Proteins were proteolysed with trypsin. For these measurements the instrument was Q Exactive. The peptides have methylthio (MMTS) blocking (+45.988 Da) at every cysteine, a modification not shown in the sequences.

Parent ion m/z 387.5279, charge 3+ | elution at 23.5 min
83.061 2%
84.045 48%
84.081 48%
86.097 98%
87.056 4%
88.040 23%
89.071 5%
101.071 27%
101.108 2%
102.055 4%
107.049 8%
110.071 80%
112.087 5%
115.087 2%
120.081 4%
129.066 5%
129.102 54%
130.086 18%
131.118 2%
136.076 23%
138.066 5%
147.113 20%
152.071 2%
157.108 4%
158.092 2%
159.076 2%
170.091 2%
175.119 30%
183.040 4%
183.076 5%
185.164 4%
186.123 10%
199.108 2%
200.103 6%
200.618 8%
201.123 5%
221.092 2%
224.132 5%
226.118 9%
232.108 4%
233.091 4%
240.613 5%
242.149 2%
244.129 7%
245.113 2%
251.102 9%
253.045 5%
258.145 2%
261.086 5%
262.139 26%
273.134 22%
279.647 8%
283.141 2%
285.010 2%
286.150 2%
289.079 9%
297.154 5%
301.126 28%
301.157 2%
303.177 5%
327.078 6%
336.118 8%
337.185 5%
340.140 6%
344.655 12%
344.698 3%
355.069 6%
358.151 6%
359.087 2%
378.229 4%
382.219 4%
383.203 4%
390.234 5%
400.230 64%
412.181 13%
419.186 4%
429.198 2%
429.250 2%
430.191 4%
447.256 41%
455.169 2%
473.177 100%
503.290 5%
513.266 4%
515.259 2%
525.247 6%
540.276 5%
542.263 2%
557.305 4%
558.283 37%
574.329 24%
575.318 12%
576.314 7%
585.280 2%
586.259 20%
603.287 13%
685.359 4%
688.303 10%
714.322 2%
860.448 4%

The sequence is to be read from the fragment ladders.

The precursor m/z of 387.5279 at charge 3+ translates to a neutral mass of 1159.562 Da.

y ladder, starting at 19.018 for water plus a proton, read from the C-terminus:
y1 147.113: +128.095 = K
y2 262.139: +115.026 = D
y3 390.234: +128.095 = K
y4 447.256: +57.022 = G
y5 575.318: +128.062 = Q
y 860.448: +285.130 = a gap that fits E + R, or V + W (order open)
Step from the final y ion to the whole peptide (MH+): 300.12 = a gap that fits H + Y, or N + W (order open)

b ions, from the N-terminus, starting at a proton (1.007):
b2 301.126: +300.119 = a gap that fits H + Y, or N + W (order open)
b3 358.151: +57.025 = G
b4 473.177: +115.026 = D
b5 586.259: +113.082 = L/I
b6 714.322: +128.063 = Q

What the steps support is [gap 300.119]GDLQGKDK; they leave the rest open. Mass does not tell L from I, so L stands for either.

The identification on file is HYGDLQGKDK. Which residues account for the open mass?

300.119 Da is HY, whose residues add up to 300.122.
Calculated mass 1159.562 Da; observed 1159.562 Da.

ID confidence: 99%
Interpreted peaks: 147.113: y1 | 262.139: y2 | 390.234: y3 | 447.256: y4 | 224.132: y4^2 | 575.318: y5 | 860.448: y8 | 301.126: b2 | 358.151: b3 | 473.177: b4 | 586.259: b5 | 714.322: b6 | 129.102: y1-H2O | 130.086: y1-NH3 | 244.129: y2-H2O | 245.113: y2-NH3 | 429.250: y4-H2O | 557.305: y5-H2O | 558.283: y5-NH3 | 279.647: y5-NH3^2 | 340.140: b3-H2O | 455.169: b4-H2O | 273.134: a2 | 186.123: internal GK | 221.092: internal YG | 242.149: internal LQ | 336.118: internal YGD | 84.045: Imm-Q-NH3 | 84.081: Imm-K-NH3 | 86.097: Imm-L/I | 88.040: Imm-D | 101.071: Imm-Q | 101.108: Imm-K | 110.071: Imm-H | 136.076: Imm-Y